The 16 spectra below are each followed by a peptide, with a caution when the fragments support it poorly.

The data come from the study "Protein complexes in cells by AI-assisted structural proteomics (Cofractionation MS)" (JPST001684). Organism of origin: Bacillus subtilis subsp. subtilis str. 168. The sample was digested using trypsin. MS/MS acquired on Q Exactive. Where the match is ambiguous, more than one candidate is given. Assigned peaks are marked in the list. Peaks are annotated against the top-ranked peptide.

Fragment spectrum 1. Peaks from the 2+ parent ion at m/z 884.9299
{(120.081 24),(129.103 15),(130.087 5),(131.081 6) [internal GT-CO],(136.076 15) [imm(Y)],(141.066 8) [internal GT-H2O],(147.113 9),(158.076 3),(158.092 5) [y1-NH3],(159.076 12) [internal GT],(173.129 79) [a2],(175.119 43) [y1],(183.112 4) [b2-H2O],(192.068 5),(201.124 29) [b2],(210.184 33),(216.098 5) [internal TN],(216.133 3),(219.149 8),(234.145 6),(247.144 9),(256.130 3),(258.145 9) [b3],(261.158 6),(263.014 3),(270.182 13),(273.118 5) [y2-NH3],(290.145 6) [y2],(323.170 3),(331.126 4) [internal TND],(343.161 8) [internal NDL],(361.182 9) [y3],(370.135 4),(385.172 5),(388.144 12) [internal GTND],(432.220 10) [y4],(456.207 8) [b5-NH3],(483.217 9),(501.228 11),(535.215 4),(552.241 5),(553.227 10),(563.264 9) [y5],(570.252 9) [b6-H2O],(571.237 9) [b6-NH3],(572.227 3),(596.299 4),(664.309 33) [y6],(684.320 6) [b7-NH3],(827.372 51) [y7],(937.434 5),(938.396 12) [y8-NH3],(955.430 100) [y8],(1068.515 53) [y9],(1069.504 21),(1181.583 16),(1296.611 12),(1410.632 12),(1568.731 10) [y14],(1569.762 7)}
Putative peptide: SIGTNDLIQYTMAADR [secure]
Formula: C74H121N21O27S | Matched intensity: 67% | Bonds covered: 11 of 15 | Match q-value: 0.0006 | Neutral mass: 1767.845 Da

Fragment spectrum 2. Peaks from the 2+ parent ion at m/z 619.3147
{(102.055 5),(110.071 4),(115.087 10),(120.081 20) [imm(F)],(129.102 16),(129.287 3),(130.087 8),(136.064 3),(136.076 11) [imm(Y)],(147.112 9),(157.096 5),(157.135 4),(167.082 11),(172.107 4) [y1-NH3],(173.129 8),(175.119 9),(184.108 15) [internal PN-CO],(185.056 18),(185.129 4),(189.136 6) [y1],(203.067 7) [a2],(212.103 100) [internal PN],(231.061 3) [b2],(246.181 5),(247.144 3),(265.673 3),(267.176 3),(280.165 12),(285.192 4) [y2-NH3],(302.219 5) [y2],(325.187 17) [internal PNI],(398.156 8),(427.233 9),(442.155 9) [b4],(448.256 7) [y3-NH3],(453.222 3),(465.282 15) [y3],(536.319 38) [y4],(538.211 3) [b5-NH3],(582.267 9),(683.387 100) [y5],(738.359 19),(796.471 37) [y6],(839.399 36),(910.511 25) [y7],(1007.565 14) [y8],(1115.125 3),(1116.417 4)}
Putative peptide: DDPNIFAYLR[+14.0157] [probable]
Formula: C57H84N14O17 | Matched intensity: 65% | Bonds covered: 8 of 9 | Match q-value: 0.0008 | Neutral mass: 1236.615 Da

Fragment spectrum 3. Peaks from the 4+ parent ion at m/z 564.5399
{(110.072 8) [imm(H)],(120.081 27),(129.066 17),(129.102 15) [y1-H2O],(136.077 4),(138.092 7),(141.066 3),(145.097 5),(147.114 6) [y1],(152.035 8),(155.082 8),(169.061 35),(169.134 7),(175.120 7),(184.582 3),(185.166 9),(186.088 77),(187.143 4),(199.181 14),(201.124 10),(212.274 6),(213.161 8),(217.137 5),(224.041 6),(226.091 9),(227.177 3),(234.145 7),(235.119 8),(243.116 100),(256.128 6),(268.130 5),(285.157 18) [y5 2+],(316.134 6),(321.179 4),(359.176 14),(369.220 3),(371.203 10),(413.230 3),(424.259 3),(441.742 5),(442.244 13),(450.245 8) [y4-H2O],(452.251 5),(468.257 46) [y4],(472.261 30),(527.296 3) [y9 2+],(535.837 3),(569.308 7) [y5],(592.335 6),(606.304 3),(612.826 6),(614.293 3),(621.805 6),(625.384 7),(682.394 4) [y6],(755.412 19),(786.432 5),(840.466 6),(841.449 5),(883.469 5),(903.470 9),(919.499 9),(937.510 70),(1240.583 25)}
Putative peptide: IEDDIVITEN[+0.9840]GNRTITHSPK at M+2 [uncertain] or IEDDIVITENGNRTITHSPK at M+3 [outside chance]
Deamidation and a 13C precursor both add about 1 Da.
Neutral mass: 2254.130 Da (M+2 peak)

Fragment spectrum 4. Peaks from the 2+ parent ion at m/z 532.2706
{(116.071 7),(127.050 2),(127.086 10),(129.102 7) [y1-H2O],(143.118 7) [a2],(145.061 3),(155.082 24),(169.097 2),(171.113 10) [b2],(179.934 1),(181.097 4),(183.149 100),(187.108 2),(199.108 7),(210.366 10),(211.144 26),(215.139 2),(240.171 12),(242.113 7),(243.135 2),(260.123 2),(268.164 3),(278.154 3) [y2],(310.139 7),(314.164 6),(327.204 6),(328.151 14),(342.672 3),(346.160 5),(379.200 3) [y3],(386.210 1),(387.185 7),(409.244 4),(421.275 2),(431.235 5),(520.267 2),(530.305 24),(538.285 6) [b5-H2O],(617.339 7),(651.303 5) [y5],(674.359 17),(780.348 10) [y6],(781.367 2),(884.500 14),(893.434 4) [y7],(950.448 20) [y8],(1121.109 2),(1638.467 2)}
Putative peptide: LGLEE[+14.0157]ETMK [uncertain] or LGLEEE[+14.0157]TMK [uncertain]
The doubt is over which residue is modified.
Neutral mass: 1062.527 Da

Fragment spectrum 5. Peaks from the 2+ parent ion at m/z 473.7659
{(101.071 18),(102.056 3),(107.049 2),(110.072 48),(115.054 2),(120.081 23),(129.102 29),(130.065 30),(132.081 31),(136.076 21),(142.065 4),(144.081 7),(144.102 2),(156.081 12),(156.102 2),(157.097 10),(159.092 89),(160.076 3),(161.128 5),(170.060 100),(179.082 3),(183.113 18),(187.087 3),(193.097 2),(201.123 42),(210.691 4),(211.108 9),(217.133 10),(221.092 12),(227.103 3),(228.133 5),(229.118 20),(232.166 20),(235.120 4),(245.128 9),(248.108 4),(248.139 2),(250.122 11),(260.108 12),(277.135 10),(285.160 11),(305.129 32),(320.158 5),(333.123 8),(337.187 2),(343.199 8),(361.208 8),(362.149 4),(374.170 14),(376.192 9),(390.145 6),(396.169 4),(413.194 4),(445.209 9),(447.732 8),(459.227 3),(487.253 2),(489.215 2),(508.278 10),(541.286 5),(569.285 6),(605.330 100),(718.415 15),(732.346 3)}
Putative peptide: none found
Neutral mass: 945.517 Da

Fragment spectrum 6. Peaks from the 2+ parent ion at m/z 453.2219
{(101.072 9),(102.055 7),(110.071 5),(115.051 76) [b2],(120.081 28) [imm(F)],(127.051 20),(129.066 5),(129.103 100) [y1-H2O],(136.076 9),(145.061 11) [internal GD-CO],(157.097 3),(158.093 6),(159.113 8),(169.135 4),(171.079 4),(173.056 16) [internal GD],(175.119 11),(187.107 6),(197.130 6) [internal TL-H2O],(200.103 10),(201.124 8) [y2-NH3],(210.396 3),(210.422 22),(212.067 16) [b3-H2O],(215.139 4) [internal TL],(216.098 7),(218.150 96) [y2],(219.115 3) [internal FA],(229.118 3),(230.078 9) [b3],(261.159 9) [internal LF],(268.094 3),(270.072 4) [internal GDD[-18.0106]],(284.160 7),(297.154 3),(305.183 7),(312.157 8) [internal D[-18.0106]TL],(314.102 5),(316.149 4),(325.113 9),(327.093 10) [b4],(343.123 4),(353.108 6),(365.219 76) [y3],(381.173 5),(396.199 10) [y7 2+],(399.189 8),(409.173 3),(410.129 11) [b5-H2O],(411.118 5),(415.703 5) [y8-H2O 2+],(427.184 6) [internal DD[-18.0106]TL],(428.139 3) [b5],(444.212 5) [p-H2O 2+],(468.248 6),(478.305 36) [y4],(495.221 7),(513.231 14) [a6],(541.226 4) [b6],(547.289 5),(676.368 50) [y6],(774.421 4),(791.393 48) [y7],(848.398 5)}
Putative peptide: GGDD[-18.0106]TLFAK [uncertain] or GGDDT[-18.0106]LFAK [outside chance]
The doubt is over which residue is modified.
Neutral mass: 904.429 Da

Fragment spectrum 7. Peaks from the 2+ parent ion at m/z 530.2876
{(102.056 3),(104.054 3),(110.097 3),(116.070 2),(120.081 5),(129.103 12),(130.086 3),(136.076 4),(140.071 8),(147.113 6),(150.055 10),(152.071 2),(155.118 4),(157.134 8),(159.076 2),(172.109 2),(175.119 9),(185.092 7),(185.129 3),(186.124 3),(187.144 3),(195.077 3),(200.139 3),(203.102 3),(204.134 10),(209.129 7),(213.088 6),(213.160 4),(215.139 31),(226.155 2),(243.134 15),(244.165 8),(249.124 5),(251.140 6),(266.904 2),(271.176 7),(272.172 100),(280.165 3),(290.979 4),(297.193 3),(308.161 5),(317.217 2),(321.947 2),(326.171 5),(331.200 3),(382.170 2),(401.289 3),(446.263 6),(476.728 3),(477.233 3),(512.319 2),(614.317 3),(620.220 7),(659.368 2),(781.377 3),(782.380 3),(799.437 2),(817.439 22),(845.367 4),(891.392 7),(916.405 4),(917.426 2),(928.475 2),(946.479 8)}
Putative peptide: no reliable match
Neutral mass: 1058.561 Da

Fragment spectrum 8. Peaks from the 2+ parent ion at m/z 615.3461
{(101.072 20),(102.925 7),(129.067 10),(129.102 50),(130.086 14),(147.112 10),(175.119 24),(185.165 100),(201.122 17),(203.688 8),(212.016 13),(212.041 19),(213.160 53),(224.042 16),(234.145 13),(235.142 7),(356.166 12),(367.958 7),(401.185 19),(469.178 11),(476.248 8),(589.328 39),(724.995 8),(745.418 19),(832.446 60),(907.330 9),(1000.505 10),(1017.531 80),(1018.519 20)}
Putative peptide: not identified
Neutral mass: 1228.678 Da

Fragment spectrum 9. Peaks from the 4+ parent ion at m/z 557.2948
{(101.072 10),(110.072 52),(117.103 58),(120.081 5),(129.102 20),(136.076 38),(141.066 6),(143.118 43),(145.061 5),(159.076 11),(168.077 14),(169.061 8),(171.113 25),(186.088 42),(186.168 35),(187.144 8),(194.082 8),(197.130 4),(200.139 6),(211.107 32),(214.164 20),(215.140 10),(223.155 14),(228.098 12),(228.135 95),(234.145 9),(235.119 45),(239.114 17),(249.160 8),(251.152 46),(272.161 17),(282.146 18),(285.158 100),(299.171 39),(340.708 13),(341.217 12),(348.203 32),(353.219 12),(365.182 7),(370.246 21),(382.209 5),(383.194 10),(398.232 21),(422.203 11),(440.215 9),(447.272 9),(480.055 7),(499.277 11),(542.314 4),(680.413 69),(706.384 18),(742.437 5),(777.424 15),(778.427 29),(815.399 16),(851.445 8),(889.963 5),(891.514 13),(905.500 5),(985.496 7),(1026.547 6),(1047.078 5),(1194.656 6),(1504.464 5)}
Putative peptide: no peptide assigned
Neutral mass: 2225.150 Da

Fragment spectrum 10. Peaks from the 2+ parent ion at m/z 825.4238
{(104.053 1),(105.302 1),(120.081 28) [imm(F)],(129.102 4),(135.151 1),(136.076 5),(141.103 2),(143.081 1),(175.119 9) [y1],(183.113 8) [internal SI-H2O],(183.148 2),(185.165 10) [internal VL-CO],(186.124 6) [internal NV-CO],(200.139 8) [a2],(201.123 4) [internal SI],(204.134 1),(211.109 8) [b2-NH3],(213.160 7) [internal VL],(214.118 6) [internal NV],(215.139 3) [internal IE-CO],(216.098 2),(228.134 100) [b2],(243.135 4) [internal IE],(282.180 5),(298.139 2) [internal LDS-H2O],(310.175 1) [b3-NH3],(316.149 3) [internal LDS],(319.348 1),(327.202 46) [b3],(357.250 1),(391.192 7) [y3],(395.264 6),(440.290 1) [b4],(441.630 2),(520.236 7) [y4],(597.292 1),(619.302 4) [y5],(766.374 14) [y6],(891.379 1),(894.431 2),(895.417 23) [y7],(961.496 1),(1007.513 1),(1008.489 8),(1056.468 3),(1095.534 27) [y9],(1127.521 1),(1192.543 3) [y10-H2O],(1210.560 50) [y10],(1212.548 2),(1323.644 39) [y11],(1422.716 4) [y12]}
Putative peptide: LNVLDSIEFVQ[+0.9840]SER [secure]
Formula: C72H116N18O26 | Matched intensity: 88% | Bonds covered: 10 of 13 | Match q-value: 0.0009 | Neutral mass: 1648.833 Da

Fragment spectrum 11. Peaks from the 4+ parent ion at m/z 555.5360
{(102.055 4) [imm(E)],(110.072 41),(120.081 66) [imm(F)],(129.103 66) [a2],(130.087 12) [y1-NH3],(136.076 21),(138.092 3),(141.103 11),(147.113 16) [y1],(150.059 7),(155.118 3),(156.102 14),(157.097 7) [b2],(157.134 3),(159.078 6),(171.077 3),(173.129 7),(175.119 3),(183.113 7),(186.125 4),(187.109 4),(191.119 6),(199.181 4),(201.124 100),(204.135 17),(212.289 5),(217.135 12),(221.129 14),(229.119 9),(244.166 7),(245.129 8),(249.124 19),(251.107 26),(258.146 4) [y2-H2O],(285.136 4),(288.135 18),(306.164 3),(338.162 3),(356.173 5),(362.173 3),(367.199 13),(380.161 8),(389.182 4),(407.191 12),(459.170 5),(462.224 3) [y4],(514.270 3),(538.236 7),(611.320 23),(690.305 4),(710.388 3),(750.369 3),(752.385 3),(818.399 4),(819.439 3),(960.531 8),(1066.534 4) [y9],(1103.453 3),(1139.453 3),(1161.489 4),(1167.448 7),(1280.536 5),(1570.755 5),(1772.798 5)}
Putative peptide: GVE[+14.0157]ERPDGVTVTFEVKGEEK [outside chance] or GVEE[+14.0157]RPDGVTVTFEVKGEEK [outside chance] or GVEER[+14.0157]PDGVTVTFEVKGEEK [outside chance] or GVEERPD[+14.0157]GVTVTFEVKGEEK [outside chance]
The doubt is over which residue is modified.
Neutral mass: 2218.115 Da

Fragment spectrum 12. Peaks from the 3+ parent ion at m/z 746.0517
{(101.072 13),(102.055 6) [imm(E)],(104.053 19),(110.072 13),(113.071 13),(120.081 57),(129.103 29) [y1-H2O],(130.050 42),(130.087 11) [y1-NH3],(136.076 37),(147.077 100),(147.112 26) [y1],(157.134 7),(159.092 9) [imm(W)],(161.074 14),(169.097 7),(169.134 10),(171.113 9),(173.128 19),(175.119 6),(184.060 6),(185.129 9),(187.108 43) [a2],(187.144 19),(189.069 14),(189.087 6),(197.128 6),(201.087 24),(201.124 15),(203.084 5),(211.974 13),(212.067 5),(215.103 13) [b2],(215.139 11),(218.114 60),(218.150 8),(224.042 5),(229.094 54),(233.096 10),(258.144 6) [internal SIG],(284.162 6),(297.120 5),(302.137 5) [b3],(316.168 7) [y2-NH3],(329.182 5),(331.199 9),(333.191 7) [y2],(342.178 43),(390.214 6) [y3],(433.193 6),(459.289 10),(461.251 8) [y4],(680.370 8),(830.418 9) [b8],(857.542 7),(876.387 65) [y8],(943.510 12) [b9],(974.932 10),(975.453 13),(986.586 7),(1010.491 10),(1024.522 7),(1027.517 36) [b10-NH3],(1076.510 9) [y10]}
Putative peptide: DVSTADKLITLSIGENDAGWK at M+3 [secure]
Formula: C97H157N25O35 | Matched intensity: 28% | Bonds covered: 10 of 20 | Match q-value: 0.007 | Neutral mass: 2235.133 Da (M+3 peak)

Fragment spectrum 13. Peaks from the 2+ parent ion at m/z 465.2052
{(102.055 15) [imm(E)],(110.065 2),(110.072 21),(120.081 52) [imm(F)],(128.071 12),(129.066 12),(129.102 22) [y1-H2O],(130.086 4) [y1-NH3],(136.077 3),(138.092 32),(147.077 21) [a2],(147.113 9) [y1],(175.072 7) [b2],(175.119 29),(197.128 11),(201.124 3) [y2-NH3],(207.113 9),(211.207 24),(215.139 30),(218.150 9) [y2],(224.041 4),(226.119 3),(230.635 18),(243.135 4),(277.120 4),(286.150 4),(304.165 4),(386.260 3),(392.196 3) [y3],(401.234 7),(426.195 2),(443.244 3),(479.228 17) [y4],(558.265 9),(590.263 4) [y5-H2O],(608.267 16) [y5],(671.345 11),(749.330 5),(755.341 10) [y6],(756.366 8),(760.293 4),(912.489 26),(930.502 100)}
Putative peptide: SSFESC[+71.0371]AK [probable]
Neutral mass: 928.396 Da

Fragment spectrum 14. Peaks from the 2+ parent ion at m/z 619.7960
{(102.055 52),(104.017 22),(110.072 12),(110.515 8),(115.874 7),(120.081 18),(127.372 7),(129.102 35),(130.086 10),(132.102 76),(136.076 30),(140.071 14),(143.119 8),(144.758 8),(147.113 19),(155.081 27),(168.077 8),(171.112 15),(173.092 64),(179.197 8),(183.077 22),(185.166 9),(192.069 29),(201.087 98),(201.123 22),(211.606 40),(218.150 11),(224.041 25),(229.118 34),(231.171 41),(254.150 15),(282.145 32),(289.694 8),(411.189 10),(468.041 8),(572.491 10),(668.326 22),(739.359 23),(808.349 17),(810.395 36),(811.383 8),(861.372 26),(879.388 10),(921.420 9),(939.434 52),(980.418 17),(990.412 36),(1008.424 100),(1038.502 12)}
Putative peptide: no reliable match
Neutral mass: 1237.577 Da

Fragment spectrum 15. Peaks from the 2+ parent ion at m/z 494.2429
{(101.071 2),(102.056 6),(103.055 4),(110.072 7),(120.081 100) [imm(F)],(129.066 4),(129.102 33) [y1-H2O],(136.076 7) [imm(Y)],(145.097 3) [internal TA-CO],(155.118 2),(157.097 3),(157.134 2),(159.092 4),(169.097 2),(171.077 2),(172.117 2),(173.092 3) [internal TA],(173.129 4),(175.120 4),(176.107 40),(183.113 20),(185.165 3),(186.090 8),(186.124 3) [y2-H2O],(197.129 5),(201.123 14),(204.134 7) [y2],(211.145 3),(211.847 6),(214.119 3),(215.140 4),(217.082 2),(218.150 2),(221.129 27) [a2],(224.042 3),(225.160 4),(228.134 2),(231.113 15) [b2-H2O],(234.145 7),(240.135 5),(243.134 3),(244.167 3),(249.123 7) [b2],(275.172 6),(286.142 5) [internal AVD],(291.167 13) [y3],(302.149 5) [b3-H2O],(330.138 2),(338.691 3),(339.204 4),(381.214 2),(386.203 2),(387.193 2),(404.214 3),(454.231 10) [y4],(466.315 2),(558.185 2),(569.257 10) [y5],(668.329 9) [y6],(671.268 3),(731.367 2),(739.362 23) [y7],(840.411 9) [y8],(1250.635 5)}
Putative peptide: FTAVDYSGK [secure]
Formula: C45H66N10O15 | Matched intensity: 56% | Bonds covered: 7 of 8 | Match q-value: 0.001 | Neutral mass: 986.471 Da

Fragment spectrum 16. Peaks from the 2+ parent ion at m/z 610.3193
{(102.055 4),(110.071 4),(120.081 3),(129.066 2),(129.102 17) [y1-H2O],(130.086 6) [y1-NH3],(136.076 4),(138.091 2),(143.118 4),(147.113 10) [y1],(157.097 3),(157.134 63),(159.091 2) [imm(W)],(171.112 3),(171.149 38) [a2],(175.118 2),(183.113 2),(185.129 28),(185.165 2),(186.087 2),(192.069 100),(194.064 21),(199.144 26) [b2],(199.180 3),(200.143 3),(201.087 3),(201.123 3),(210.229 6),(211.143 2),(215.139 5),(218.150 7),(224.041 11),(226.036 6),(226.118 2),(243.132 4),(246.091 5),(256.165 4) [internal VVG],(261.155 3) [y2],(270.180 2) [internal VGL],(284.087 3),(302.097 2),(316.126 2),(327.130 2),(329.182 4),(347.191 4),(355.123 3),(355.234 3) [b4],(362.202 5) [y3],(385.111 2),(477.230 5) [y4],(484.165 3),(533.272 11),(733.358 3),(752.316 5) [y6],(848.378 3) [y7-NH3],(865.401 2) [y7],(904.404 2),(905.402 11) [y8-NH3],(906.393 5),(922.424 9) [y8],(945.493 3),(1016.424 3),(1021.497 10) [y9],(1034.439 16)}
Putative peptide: VVVGLGW[+31.9898]DTNK [probable]
Formula: C54H86N14O18 | Matched intensity: 30% | Bonds covered: 8 of 10 | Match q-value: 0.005 | Neutral mass: 1218.624 Da